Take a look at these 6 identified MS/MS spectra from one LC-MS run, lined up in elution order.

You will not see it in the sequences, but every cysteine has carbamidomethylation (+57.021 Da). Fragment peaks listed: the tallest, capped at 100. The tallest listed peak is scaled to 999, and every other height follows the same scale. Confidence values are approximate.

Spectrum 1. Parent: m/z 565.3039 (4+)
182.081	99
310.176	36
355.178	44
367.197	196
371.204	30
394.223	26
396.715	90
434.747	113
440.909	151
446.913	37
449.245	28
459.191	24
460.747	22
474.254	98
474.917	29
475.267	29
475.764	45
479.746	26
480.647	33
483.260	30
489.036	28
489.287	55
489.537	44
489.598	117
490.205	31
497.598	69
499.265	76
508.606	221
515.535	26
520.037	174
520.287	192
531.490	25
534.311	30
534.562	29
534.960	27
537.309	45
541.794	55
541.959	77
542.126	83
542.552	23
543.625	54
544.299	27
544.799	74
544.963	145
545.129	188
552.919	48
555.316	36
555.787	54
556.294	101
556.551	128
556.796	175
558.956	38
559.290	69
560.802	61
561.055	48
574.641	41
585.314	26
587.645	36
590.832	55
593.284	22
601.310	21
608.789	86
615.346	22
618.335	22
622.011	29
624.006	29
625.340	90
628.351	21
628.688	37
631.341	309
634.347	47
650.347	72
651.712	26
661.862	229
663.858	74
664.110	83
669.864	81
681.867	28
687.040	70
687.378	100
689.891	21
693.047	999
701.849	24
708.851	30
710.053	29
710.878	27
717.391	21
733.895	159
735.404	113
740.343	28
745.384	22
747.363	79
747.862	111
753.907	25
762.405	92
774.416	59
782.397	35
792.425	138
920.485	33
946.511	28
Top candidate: VRDQRLGANVASAQGPTGLGKY 0.99
Molecular formula: C96H160N32O31 | Monoisotopic mass: 2257.1927 Da | Backbone bonds with an ion: 12 of 21 | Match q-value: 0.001 | Protein match: Photosystem II CP43 reaction center protein (psbC, P10898) | Order not fixed by the main ion series: V1-D3, R5-V10, P16-T17, G18-L19
Labelled peaks: 182.08 y1+ | 310.18 y2+ | 367.20 y3+ | 537.31 y5+ | 735.40 y7+ | 792.43 y8+ | 396.72 y8++ | 920.49 y9+ | 460.75 y9++ | 371.20 b3+ | 499.27 b4+ | 555.32 b10++ | 590.83 b11++ | 394.22 b11+++ | 634.35 b12++ | 669.86 b13++ | 446.91 b13+++ | 733.90 b14++ | 489.60 b14+++ | 762.41 b15++ | 508.61 b15+++ | 574.64 b17+++ | 946.51 b19++ | 631.34 b19+++ | 650.35 b20+++ | 693.05 b21+++ | 717.39 y7-H2O+ | 774.42 y8-H2O+ | 625.34 b12-H2O++ | 560.80 precursor-H2O++++ | 556.29 internal RDQR | 561.06 precursor-H2O++++ isotope

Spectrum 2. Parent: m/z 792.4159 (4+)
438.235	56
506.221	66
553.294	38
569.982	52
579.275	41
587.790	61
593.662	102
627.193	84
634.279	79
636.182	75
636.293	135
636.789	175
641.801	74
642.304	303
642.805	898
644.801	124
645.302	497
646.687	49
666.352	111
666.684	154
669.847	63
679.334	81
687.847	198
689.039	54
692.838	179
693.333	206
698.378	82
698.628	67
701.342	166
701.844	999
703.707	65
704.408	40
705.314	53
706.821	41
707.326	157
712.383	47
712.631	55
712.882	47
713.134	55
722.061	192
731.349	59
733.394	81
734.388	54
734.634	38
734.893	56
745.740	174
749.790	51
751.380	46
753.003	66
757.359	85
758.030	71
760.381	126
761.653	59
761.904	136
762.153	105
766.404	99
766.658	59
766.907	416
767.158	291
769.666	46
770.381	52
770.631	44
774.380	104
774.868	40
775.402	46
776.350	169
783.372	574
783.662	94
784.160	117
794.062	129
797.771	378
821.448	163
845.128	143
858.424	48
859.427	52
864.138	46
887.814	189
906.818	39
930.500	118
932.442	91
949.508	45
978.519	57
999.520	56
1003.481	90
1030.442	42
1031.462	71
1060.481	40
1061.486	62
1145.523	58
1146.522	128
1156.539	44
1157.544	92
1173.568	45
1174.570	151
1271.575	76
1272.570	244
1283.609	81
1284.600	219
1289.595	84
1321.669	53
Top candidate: ARASLNEIRAARQAGAAAGTGAVAGVAAGAGAGSQS 0.90
Molecular formula: C128H220N48O46 | Monoisotopic mass: 3165.6351 Da | Backbone bonds with an ion: 14 of 35 | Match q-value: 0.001 | Protein match: Uncharacterized protein (CHLRE_01g032750v5, A8HQP3) | Order not fixed by the main ion series: A1-A17, G19-A22, G25-V26, Q35-S36
Labelled peaks: 506.22 y6+ | 634.28 y8+ | 705.31 y9+ | 776.35 y10+ | 932.44 y12+ | 1003.48 y13+ | 569.98 b17+++ | 593.66 b18+++ | 689.04 b22+++ | 722.06 b23+++ | 745.74 b24+++ | 797.77 b26+++ | 821.45 b27+++ | 845.13 b28+++ | 864.14 b29+++ | 887.81 b30+++ | 906.82 b31+++ | 930.50 b32+++ | 949.51 b33+++ | 978.52 b34+++

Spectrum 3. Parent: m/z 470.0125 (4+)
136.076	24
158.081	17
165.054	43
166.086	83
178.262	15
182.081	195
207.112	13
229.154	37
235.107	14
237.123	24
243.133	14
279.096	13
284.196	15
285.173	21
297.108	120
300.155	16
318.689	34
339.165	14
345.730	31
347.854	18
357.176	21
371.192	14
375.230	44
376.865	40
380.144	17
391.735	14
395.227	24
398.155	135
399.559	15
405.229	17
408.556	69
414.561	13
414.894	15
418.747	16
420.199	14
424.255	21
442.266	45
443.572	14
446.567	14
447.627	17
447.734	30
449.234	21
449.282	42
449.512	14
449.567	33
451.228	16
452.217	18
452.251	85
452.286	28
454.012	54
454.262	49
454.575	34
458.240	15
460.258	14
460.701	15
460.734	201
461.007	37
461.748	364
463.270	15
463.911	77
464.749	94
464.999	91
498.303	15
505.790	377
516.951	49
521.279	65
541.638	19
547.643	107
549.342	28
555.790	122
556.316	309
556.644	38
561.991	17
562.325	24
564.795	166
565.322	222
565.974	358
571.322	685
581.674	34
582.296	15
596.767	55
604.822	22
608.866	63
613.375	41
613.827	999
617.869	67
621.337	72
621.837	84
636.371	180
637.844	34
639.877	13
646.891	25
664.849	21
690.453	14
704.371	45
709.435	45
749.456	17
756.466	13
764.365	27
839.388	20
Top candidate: M[Oxidation]SKTNRPPLSLSKLAAF 0.90
Molecular formula: C83H141N23O24S | Monoisotopic mass: 1876.0241 Da | Backbone bonds with an ion: 6 of 16 | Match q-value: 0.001 | Protein match: Large ribosomal subunit protein uL15/eL18 domain-containing protein (CHLRE_12g512600v5, A8IKZ2) | Order not fixed by the main ion series: M1-L9, K13-A15
Labelled peaks: 166.09 y1+ | 237.12 y2+ | 549.34 y5+ | 636.37 y6+ | 318.69 y6++ | 749.46 y7+ | 375.23 y7++ | 418.75 y8++ | 521.28 b9++ | 347.85 b9+++ | 564.80 b10++ | 376.87 b10+++ | 621.34 b11++ | 414.56 b11+++ | 664.85 b12++ | 443.57 b12+++ | 547.64 b15+++ | 571.32 b16+++ | 555.79 b10-H2O++ | 454.01 precursor-CH4SO++++ | 395.23 internal PPLS | 414.89 b11+++ isotope | 454.26 precursor-CH4SO++++ isotope | 621.84 b11++ isotope

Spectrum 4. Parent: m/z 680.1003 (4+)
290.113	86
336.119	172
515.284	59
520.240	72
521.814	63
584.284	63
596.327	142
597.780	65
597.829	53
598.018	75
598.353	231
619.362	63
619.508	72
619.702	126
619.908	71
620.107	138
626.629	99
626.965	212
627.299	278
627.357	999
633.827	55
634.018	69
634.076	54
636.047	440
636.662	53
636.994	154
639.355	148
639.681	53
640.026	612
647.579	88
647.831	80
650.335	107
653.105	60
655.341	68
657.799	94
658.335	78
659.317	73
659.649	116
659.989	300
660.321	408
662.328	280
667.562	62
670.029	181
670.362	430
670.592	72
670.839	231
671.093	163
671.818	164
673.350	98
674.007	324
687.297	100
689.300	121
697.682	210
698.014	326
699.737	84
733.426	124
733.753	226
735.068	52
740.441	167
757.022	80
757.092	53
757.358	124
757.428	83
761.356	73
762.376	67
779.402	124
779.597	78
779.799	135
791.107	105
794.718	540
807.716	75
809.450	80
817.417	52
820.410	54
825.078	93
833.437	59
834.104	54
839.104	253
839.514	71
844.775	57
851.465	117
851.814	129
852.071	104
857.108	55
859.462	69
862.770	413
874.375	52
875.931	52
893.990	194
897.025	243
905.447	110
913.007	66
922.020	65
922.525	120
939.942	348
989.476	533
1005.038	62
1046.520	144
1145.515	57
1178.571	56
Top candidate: MAAQDQPHERLVFPEEVLPRGNAL 0.90
Molecular formula: C119H189N35O36S | Monoisotopic mass: 2716.3755 Da | Backbone bonds with an ion: 5 of 23 | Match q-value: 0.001 | Protein match: Photosystem II D2 protein (psbD, P06007) | Order not fixed by the main ion series: M1-F13, P14-E16, P19-A23
Labelled peaks: 627.36 y6+ | 740.44 y7+ | 839.51 y8+ | 597.83 y11++ | 762.38 b13++ | 939.94 b16++ | 626.97 b16+++ | 989.48 b17++ | 659.99 b17+++ | 697.68 b18+++ | 862.77 b23+++ | 627.30 b16+++ isotope | 660.32 b17+++ isotope | 698.01 b18+++ isotope

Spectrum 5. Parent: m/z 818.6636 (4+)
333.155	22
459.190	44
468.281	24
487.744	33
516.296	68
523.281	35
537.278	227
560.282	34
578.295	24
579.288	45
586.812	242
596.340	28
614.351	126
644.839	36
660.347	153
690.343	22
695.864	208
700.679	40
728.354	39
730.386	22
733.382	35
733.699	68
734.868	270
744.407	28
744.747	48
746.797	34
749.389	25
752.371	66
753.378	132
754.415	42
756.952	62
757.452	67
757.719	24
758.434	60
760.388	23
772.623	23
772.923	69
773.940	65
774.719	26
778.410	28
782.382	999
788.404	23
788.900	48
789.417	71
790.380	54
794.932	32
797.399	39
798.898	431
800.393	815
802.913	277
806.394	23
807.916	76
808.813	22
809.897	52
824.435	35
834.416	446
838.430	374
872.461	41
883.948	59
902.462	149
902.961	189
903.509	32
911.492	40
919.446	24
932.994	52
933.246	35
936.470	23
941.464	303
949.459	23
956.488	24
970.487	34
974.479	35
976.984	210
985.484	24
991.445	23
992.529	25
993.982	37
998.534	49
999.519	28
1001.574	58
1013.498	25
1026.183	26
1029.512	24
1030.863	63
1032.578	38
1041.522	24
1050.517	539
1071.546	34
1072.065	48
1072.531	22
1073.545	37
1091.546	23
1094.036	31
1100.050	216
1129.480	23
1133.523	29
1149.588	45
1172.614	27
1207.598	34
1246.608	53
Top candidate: RM[Oxidation]LVPM[Oxidation]VDVVFADVAQPDQARIVGHNAQY 0.90
Molecular formula: C143H227N41O43S2 | Monoisotopic mass: 3270.6278 Da | Backbone bonds with an ion: 13 of 28 | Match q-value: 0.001 | Protein match: rRNA 2'-O-methyltransferase fibrillarin (CHLRE_02g077300v5, A8IA86) | Order not fixed by the main ion series: R1-V4, P5-M6, V7-D8, P17-Q19, A20-Q28
Labelled peaks: 734.87 y13++ | 798.90 y14++ | 834.42 y15++ | 883.95 y16++ | 941.46 y17++ | 976.98 y18++ | 1050.52 y19++ | 700.68 y19+++ | 1100.05 y20++ | 733.70 y20+++ | 1149.59 y21++ | 919.45 y25+++ | 516.30 b4+ | 760.39 b6+ | 974.48 b8+ | 487.74 b8++ | 1073.55 b9+ | 537.28 b9++ | 1172.61 b10+ | 586.81 b10++ | 660.35 b11++ | 695.86 b12++ | 753.38 b13++ | 802.91 b14++ | 838.43 b15++ | 902.46 b16++ | 1072.53 b19++ | 1030.86 b28+++ | 790.38 y14-NH3++ | 1091.55 y20-NH3++ | 578.30 b10-NH3++ | 459.19 internal PM[Oxidation]VD | 902.96 b16++ isotope

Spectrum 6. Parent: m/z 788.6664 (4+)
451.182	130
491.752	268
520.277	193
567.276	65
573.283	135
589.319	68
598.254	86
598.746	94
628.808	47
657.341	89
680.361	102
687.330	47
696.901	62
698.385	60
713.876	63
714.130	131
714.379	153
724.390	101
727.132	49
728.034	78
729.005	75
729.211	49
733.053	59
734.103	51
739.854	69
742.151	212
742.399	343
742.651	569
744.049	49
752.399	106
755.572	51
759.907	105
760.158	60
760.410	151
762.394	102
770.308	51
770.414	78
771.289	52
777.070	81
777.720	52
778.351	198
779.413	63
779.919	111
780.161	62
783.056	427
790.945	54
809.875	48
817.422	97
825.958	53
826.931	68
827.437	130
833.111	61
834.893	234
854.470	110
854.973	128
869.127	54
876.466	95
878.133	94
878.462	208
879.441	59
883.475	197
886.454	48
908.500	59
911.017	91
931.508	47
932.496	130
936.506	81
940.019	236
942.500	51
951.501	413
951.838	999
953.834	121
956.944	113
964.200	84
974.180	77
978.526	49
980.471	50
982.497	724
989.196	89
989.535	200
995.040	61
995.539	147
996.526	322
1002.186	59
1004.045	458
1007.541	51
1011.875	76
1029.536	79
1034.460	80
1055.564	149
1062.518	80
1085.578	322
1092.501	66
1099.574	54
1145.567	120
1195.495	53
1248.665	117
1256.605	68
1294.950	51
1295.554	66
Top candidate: DAIGGLENVKRELQELIQYPVEHPEKF 0.90
Molecular formula: C142H223N37O44 | Monoisotopic mass: 3150.6350 Da | Backbone bonds with an ion: 13 of 26 | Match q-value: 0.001 | Protein match: Uncharacterized protein (CHLRE_06g269950v5, A8HW56) | Order not fixed by the main ion series: G5-E7, N8-L13, Q14-E15, P20-E22, P24-F27
Labelled peaks: 520.28 y4+ | 657.34 y5+ | 982.50 y8+ | 491.75 y8++ | 1145.57 y9+ | 573.28 y9++ | 1248.67 y20++ | 932.50 y23+++ | 951.50 y24+++ | 713.88 y24++++ | 989.20 y25+++ | 742.15 y25++++ | 759.91 y26++++ | 698.39 b13++ | 826.93 b15++ | 883.48 b16++ | 589.32 b16+++ | 940.02 b17++ | 1004.05 b18++ | 1085.58 b19++ | 878.13 b23+++ | 1256.61 y10-NH3+ | 931.51 b17-NH3++ | 995.04 b18-H2O++ | 995.54 b18-NH3++ | 714.13 y24++++ isotope | 714.38 y24++++ 2nd isotope | 742.40 y25++++ isotope | 742.65 y25++++ 2nd isotope | 760.16 y26++++ isotope | 760.41 y26++++ 2nd isotope | 827.44 b15++ isotope | 878.46 b23+++ isotope | 951.84 y24+++ isotope | 989.54 y25+++ isotope

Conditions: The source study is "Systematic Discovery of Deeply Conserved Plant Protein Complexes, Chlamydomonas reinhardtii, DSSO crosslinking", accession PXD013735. The biological material was derived from Chlamydomonas reinhardtii. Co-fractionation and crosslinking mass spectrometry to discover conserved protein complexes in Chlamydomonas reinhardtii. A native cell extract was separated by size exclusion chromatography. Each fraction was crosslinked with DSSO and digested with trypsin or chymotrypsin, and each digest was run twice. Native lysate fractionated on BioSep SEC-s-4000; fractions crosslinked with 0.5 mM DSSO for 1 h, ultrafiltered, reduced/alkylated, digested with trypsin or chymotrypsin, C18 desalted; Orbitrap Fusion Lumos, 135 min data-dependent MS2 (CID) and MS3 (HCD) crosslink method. Sample conditions: run type: fraction series; strain: UTEX 90; material: whole-cell native extract; treatment: DSSO crosslinking (0.5 mM, 1 hour); extract: size exclusion chromatography fraction of native extract; fraction: SEC fraction 6. Cleavage enzyme: chymotrypsin. Mass spectrometer: Orbitrap Fusion Lumos. Fragmentation method: CID.